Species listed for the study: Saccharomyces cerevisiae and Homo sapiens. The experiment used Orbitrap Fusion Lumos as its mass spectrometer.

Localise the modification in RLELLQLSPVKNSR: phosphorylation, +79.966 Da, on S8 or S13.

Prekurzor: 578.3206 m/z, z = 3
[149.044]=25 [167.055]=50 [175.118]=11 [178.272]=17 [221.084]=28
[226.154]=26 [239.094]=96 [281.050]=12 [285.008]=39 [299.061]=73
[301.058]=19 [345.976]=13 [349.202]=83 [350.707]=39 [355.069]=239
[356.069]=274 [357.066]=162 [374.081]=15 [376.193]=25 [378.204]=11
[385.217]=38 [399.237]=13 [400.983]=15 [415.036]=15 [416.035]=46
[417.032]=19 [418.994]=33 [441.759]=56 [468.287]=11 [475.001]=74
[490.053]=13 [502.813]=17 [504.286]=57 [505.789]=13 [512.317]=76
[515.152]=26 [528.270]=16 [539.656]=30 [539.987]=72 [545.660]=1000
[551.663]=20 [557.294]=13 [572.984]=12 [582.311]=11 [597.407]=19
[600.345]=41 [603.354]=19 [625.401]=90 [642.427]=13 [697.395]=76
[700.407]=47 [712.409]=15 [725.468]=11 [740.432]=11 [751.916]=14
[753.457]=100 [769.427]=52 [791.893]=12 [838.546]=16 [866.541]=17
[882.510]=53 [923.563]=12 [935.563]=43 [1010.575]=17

Result: site S8, RLELLQLS[Phospho]PVKNSR. S8, not S13, is consistent with y6++ at 350.707, y4+ at 504.286 and y6+ at 700.407.

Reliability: 99%
Assignments: {"y1+": 175.12, "y6++": 350.71, "y3+": 376.19, "y7-H3PO4++": 385.22, "b3+": 399.24, "y8-H3PO4++": 441.76, "b8-H3PO4++": 468.29, "y4+": 504.29, "y9-H3PO4++": 505.79, "b4+": 512.32, "p-H3PO4+++": 545.66, "a5+": 597.41, "y5+": 603.35, "b5+": 625.40, "y6+": 700.41, "a6+": 725.47, "b6+": 753.46, "y7-H3PO4+": 769.43, "a7+": 838.55, "b7+": 866.54, "y8-H3PO4+": 882.51, "b8-H3PO4+": 935.56, "y9-H3PO4+": 1010.58}